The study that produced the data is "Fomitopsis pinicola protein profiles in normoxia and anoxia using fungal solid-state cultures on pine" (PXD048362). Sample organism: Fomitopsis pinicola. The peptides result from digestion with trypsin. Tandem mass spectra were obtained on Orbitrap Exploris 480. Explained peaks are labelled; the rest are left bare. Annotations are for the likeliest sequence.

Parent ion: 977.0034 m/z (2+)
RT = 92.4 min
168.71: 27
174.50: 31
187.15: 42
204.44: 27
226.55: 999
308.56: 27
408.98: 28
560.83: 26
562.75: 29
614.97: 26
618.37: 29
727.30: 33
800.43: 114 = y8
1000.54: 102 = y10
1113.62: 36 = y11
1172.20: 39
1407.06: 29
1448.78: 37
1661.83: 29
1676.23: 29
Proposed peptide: LLDYGDYISLPGTADALR 0.60